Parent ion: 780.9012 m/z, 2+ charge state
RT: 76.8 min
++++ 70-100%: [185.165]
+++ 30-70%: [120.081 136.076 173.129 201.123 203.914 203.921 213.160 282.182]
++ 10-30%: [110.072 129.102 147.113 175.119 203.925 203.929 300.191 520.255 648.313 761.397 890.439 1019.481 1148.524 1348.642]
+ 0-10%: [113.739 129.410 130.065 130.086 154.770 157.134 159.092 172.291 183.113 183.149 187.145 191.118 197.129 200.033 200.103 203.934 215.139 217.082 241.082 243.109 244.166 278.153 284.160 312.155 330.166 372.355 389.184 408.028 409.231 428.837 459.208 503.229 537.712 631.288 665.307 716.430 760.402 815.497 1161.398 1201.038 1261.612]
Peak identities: y1-18 at 129.102 | y1-17 at 130.086 | y1 at 147.113 | internal SL-28 at 173.129 | internal SL-18 at 183.113 | a2 at 185.165 | internal SL at 201.123 | b2 at 213.160 | internal QN at 243.109 | y2 at 278.153 | b3-18 at 282.182 | b3 at 300.191 | internal SLE-18 at 312.155 | internal SLE at 330.166 | y3-17 at 389.184 | internal SLEE at 459.208 | y4-17 at 503.229 | y4 at 520.255 | y5-17 at 631.288 | y5 at 648.313 | y6 at 761.397 | y7 at 890.439 | y8 at 1019.481 | y9 at 1148.524 | y10 at 1261.612 | y11 at 1348.642
Best hit: IVSLEEELQNQMK
Est. probability: 0.99
Formula: C66H113N17O24S | Bonds covered: 10 of 12 | Residues the ladder does not order: I1-V2, N10-Q11

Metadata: The sample was digested using trypsin. Spectrometer: Q Exactive.